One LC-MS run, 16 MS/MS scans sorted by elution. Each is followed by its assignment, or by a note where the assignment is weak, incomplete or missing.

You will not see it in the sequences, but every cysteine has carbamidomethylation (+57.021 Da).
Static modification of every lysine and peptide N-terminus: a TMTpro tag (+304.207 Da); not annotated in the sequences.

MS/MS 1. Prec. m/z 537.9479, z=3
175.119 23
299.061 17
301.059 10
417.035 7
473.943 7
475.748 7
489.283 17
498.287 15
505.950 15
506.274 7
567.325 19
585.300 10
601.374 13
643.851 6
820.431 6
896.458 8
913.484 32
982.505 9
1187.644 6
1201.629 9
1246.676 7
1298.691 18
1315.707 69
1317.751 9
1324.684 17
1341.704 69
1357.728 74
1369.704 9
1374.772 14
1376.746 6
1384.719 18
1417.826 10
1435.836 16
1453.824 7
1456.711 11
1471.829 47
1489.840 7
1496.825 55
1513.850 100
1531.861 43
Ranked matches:
* ARS[Phospho]PGREEVAR (0.90)
Calculated mass: 1610.8215 Da
Backbone bonds with an ion: 2 of 10
Order taken from the database: A1-S3, P4-A10
Peak annotations: y1 (175.119) | y8 (913.484) | y5-H2O (585.300) | y8-NH3 (896.458) | y9-H3PO4 (982.505) | b3-H3PO4 (601.374)

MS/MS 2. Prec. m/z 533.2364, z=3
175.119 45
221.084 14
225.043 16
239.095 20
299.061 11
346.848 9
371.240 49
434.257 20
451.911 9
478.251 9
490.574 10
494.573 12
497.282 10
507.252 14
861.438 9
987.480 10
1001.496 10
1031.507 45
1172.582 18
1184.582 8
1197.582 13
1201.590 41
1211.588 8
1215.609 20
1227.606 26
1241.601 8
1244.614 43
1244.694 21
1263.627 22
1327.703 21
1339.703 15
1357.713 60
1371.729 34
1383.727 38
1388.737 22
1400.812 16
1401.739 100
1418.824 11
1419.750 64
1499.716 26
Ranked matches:
* ES[Phospho]SRDTS[Phospho]PVR (0.35)
* ESS[Phospho]RDTS[Phospho]PVR (0.30)
* ESSRDT[Phospho]S[Phospho]PVR (0.20)
Localization is not certain.
Peak annotations, taking the likeliest candidate: y1 (175.119) | y3 (371.240) | b1 (434.257) | b5-H3PO4 (861.438)

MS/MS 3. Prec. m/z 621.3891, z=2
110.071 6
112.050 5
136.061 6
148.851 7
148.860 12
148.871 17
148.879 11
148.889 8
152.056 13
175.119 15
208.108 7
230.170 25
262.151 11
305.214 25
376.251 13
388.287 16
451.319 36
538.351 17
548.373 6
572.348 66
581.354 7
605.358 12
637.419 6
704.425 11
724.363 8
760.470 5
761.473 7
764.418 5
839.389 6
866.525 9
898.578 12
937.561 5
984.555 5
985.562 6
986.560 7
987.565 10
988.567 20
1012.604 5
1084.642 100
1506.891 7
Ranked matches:
* ATAGVSK (0.98)
Calculated mass: 1240.7636 Da
Backbone bonds with an ion: 4 of 6
Order taken from the database: T2-G4
Peak annotations: y1 (451.319) | y2 (538.351) | y3 (637.419) | y6 (866.525) | b1 (376.251) | b4 (605.358) | b5 (704.425) | cleaved tag (305.214)

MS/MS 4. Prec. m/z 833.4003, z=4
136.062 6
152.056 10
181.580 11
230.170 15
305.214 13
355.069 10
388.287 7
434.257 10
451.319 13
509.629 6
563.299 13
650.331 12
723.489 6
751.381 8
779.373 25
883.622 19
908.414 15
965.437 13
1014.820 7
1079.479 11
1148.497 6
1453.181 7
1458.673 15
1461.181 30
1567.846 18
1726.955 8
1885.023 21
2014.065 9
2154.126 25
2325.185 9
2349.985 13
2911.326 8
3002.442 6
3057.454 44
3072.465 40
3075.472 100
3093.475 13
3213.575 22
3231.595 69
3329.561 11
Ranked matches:
* EESEEGNS[Phospho]AESAAEERDQDKK (0.95)
* EESEEGNSAES[Phospho]AAEERDQDKK (0.05)
Localization is not certain.
Calculated mass: 3329.5718 Da
Backbone bonds with an ion: 13 of 20
Order taken from the database: S8-A9, S11-A12, A13-E14, E15-D19
Peak annotations, taking the likeliest candidate: y1 (451.319) | y2 (883.622) | y7³⁺ (509.629) | y9 (1726.955) | y11 (1885.023) | y12 (2014.065) | b1 (434.257) | b2 (563.299) | b3 (650.331) | b4 (779.373) | b5 (908.414) | b6 (965.437) | b7 (1079.479) | y14-H3PO4 (2154.126) | y16-H3PO4 (2325.185) | b8-H3PO4 (1148.497) | b19-H3PO4 (2349.985) | a4 (751.381) | cleaved tag (305.214)

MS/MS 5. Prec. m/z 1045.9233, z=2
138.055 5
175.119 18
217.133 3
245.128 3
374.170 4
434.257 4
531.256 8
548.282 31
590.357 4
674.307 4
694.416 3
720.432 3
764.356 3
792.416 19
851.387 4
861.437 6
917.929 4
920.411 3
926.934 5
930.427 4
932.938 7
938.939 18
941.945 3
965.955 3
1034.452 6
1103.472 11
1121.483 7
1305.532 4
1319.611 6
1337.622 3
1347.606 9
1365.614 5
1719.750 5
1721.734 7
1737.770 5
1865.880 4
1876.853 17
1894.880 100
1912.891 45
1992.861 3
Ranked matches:
* ERSDS[Phospho]GGS[Phospho]SSEPFER (0.50)
* ERS[Phospho]DSGGS[Phospho]SSEPFER (0.45)
Localization is not certain.
Peak annotations, taking the likeliest candidate: y1 (175.119) | y4 (548.282) | y6 (764.356) | y7 (851.387) | b1 (434.257) | b2 (590.357) | b4 (792.416) | y4-NH3 (531.256) | y8-H3PO4 (920.411) | y10-H3PO4 (1034.452) | b5-H3PO4 (861.437) | EPF internal (374.170)

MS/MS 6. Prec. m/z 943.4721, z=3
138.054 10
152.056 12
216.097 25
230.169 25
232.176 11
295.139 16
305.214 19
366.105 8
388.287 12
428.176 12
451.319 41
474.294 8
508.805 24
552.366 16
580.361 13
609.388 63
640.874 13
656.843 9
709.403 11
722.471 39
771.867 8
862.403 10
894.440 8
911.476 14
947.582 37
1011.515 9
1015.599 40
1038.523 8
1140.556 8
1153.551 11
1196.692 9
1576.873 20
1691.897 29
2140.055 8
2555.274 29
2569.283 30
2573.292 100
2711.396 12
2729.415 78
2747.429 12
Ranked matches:
* EREKEIS[Phospho]DDEAEEEK (0.90)
Calculated mass: 2827.3946 Da
Backbone bonds with an ion: 6 of 14
Order taken from the database: E1-E5, I6-D8, E10-E12
Peak annotations: y1 (451.319) | y2 (580.361) | y3 (709.403) | y6 (1038.523) | y7 (1153.551) | b5²⁺ (640.874) | b10-H3PO4²⁺ (911.476) | b12-H3PO4²⁺ (1011.515) | b14-H3PO4²⁺ (1140.556) | cleaved tag (305.214)

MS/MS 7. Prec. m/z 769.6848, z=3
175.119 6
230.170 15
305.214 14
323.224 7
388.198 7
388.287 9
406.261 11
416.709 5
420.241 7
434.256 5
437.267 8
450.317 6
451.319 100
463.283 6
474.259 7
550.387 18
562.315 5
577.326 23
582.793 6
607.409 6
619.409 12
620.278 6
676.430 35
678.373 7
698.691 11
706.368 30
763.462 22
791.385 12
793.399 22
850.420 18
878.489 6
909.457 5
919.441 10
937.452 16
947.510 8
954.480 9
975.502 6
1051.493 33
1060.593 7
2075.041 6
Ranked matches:
* TGNESGSNLS[Phospho]DSGS[Phospho]VK (0.98)
Calculated mass: 2306.0326 Da
Backbone bonds with an ion: 10 of 15
Order taken from the database: L9-S14
Peak annotations: y1 (451.319) | y2 (550.387) | b1 (406.261) | b2 (463.283) | b3 (577.326) | b4 (706.368) | b5 (793.399) | b6 (850.420) | b7 (937.452) | b8 (1051.493) | y3-H3PO4 (619.409) | y4-H3PO4 (676.430) | y5-H3PO4 (763.462) | y6-H3PO4 (878.489) | b7-H2O (919.441) | a4 (678.373) | a7 (909.457) | cleaved tag (305.214)

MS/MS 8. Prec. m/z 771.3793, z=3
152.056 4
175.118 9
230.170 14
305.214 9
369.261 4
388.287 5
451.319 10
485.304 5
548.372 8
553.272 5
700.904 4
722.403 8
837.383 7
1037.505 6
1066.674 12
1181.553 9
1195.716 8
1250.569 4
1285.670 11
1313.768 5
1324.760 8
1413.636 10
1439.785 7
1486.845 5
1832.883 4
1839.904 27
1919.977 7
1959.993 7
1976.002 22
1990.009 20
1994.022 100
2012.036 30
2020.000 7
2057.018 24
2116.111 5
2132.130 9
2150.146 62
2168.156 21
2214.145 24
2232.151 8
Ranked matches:
* KYS[Phospho]GSSLSNM[Oxidation]GAYSR (0.75)
* KYSGS[Phospho]SLSNM[Oxidation]GAYSR (0.05)
* KYSGSS[Phospho]LSNM[Oxidation]GAYSR (0.05)
* KYSGSSLS[Phospho]NM[Oxidation]GAYSR (0.05)
Localization is not certain.
Peak annotations, taking the likeliest candidate: y1 (175.118) | y5 (553.272) | b1²⁺ (369.261) | y8-CH4SO (837.383) | y10-CH4SO (1037.505) | y12-CH4SO (1181.553) | b3-H3PO4²⁺ (485.304) | b7-H3PO4 (1313.768) | b8-H3PO4²⁺ (700.904) | cleaved tag (305.214)

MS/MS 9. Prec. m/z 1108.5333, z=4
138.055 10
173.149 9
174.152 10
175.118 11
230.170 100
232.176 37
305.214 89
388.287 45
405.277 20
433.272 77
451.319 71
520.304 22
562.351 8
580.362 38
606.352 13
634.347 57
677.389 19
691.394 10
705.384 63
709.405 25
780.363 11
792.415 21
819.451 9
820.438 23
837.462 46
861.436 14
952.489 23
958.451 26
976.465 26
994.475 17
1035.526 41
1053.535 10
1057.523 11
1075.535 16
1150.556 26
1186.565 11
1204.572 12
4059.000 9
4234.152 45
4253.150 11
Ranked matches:
* QSNASS[Phospho]DVEVEEKETNVSKEDT[Phospho]DQEEK (0.25)
* QSNASS[Phospho]DVEVEEKETNVS[Phospho]KEDTDQEEK (0.20)
* QSNASSDVEVEEKETNVS[Phospho]KEDT[Phospho]DQEEK (0.20)
* QSNASS[Phospho]DVEVEEKET[Phospho]NVSKEDTDQEEK (0.10)
Localization is not certain.
Peak annotations, taking the likeliest candidate: y1 (451.319) | y2 (580.362) | y3 (709.405) | y4 (837.462) | y5 (952.489) | b1 (433.272) | b2 (520.304) | b3 (634.347) | b4 (705.384) | b5 (792.415) | y2-H2O (562.351) | y3-H2O (691.394) | y4-H2O (819.451) | y4-NH3 (820.438) | y6-H3PO4 (1035.526) | y7-H3PO4 (1150.556) | b6-H3PO4 (861.436) | b7-H3PO4 (976.465) | b8-H3PO4 (1075.535) | b9-H3PO4 (1204.572) | a1 (405.277) | a3 (606.352) | a4 (677.389) | cleaved tag (305.214)

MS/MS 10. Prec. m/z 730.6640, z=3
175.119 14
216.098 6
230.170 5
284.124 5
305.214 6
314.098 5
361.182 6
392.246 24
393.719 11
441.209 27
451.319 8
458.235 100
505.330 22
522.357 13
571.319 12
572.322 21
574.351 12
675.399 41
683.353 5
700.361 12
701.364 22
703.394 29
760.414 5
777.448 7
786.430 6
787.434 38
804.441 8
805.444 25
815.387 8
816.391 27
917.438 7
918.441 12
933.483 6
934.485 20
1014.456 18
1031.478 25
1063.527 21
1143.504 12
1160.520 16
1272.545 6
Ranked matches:
* SIS[Phospho]ETEENTDELPGER (0.85)
* SISET[Phospho]EENTDELPGER (0.10)
Localization is not certain.
Calculated mass: 2188.9698 Da
Backbone bonds with an ion: 8 of 15
Order taken from the database: S3-T9, G14-E15
Peak annotations, taking the likeliest candidate: y1 (175.119) | y3 (361.182) | y4 (458.235) | y5 (571.319) | y6 (700.361) | y7 (815.387) | b1 (392.246) | b2 (505.330) | y4-NH3 (441.209) | b3-H3PO4 (574.351) | b4-H3PO4 (703.394) | b5-H3PO4 (804.441) | b6-H3PO4 (933.483) | NT internal (216.098) | PGE internal (284.124) | cleaved tag (305.214)

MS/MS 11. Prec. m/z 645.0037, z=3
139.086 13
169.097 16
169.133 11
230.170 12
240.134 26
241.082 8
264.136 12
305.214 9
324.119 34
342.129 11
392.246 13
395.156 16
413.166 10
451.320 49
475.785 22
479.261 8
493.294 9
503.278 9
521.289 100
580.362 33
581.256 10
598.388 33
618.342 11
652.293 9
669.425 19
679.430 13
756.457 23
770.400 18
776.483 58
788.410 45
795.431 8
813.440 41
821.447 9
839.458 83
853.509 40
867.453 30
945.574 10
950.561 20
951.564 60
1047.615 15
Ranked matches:
* SEPTS[Phospho]PPPSAFK (0.80)
* SEPT[Phospho]SPPPSAFK (0.15)
Localization is not certain.
Peak annotations, taking the likeliest candidate: y1 (451.320) | y2 (598.388) | y3 (669.425) | y4 (756.457) | y5 (853.509) | y6 (950.561) | y6²⁺ (475.785) | y7 (1047.615) | b1 (392.246) | b2 (521.289) | b3 (618.342) | b2-H2O (503.278) | b5-H3PO4 (788.410) | a2 (493.294) | cleaved tag (305.214)

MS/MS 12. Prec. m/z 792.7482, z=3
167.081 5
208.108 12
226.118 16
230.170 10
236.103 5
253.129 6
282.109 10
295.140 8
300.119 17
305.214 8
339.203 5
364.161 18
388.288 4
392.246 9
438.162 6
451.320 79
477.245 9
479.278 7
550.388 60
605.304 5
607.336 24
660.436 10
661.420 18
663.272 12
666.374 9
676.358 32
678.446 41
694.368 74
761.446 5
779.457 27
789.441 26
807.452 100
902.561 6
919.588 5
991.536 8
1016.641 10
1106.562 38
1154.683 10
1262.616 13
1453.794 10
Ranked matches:
* SSQSLPSDSS[Phospho]PQLQVK (0.80)
* SSQSLPSDS[Phospho]SPQLQVK (0.15)
Localization is not certain.
Peak annotations, taking the likeliest candidate: y1 (451.320) | y2 (550.388) | y3 (678.446) | y5 (919.588) | y6 (1016.641) | b1 (392.246) | b2 (479.278) | b3 (607.336) | b4 (694.368) | b5 (807.452) | b7 (991.536) | b8 (1106.562) | y3-H2O (660.436) | y3-NH3 (661.420) | y5-NH3 (902.561) | b4-H2O (676.358) | b5-H2O (789.441) | b10-H3PO4 (1262.616) | a4 (666.374) | a5 (779.457) | PQ internal (226.118) | PSD-H2O internal (282.109) | PSD internal (300.119) | PQL internal (339.203) | cleaved tag (305.214)

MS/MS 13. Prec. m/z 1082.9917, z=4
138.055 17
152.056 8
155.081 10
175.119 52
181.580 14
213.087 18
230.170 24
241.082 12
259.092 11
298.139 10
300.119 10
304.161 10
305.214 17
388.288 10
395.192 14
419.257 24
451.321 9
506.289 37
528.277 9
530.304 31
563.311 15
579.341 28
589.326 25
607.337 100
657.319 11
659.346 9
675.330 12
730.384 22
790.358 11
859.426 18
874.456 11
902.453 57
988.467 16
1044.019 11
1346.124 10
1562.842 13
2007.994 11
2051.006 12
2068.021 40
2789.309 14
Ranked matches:
* NSTPS[Phospho]EPDSGQGPPAEEEEGEEEAAKEEAEAQGVR (0.80)
* NSTPSEPDS[Phospho]GQGPPAEEEEGEEEAAKEEAEAQGVR (0.05)
Localization is not certain.
Peak annotations, taking the likeliest candidate: y1 (175.119) | y5 (530.304) | y6 (659.346) | y7 (730.384) | y8 (859.426) | y9 (988.467) | y12 (1562.842) | y22²⁺ (1346.124) | b1 (419.257) | b2 (506.289) | b3 (607.337) | b3-H2O (589.326) | b6-H3PO4 (902.453) | a3 (579.341) | GP internal (155.081) | PD internal (213.087) | EE-H2O internal (241.082) | EE internal (259.092) | PAE internal (298.139) | PDS internal (300.119) | PPAE internal (395.192) | cleaved tag (305.214)

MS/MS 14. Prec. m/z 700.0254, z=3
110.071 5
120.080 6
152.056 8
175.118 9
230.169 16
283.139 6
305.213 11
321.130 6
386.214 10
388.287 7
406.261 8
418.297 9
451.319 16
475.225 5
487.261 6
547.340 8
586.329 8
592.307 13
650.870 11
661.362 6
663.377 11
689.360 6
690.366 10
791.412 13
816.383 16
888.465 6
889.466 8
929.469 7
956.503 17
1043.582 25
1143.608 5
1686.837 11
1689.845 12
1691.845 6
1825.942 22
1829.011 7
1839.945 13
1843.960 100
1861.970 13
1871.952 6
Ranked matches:
* LEFFDHKGS[Phospho]SSR (0.35)
* LEFFDHKGSS[Phospho]SR (0.30)
* LEFFDHKGSSS[Phospho]R (0.25)
Localization is not certain.
Peak annotations, taking the likeliest candidate: y1 (175.118) | b1 (418.297) | b2 (547.340) | b5 (956.503) | y5-H3PO4 (475.225) | b11-H3PO4 (1825.942) | H immonium (110.071) | F immonium (120.080) | cleaved tag (305.213)

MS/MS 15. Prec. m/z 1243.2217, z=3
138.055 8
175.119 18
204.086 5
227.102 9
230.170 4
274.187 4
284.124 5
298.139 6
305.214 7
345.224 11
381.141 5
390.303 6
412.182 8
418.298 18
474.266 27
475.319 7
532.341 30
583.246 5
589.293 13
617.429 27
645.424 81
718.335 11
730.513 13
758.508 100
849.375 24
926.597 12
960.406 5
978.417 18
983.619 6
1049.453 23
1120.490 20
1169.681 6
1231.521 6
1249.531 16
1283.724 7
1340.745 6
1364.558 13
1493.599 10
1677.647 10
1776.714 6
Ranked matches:
* LGGLLPAGGENGPEATDVS[Phospho]DEDEAAEMEDEAVR (0.98)
Calculated mass: 3726.6416 Da
Backbone bonds with an ion: 23 of 32
Order taken from the database: P6-A7, G9-E10, P13-D20
Peak annotations: y1 (175.119) | y2 (274.187) | y3 (345.224) | y4 (474.266) | y5 (589.293) | y6 (718.335) | y7 (849.375) | y8 (978.417) | y9 (1049.453) | y10 (1120.490) | y11 (1249.531) | y12 (1364.558) | y13 (1493.599) | b1 (418.298) | b2 (475.319) | b3 (532.341) | b4 (645.424) | b5 (758.508) | b7 (926.597) | b8 (983.619) | b10 (1169.681) | b11 (1283.724) | b12 (1340.745) | y8-H2O (960.406) | y11-H2O (1231.521) | y15-H3PO4 (1677.647) | y16-H3PO4 (1776.714) | a1 (390.303) | a4 (617.429) | a5 (730.513) | PE internal (227.102) | GPE internal (284.124) | PEA internal (298.139) | PAGGE internal (412.182) | cleaved tag (305.214)

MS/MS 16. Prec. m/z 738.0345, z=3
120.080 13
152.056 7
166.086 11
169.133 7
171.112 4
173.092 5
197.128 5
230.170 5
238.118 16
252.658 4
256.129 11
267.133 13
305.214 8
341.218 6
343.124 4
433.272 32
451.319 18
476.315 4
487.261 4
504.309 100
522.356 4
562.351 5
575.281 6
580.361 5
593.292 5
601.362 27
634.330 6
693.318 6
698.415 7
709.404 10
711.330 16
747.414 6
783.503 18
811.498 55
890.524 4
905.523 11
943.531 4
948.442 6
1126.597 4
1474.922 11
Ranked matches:
* QAPPLPTGLSAS[Phospho]DPGTATF (0.35)
* QAPPLPTGLS[Phospho]ASDPGTATF (0.30)
* QAPPLPT[Phospho]GLSASDPGTATF (0.25)
Localization is not certain.
Peak annotations, taking the likeliest candidate: y1 (166.086) | y2 (267.133) | y6 (593.292) | b1 (433.272) | b2 (504.309) | b3 (601.362) | b4 (698.415) | b5 (811.498) | y6-H2O (575.281) | a2 (476.315) | a5 (783.503) | GL internal (171.112) | TA internal (173.092) | PTG-H2O internal (238.118) | PTG internal (256.129) | F immonium (120.080) | cleaved tag (305.214)

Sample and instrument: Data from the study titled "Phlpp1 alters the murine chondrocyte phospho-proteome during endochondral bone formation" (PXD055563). The sample was taken from Mus musculus. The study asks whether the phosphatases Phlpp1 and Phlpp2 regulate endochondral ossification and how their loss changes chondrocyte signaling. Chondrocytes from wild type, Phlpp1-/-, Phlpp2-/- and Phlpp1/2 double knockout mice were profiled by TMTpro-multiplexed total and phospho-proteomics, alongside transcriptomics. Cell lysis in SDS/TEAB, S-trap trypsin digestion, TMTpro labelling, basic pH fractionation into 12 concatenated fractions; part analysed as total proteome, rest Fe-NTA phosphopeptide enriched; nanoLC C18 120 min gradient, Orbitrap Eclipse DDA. Recorded for this sample: material: chondrocytes; extract: phosphopeptide enriched (Fe-NTA); fraction: 08. The protease used was trypsin.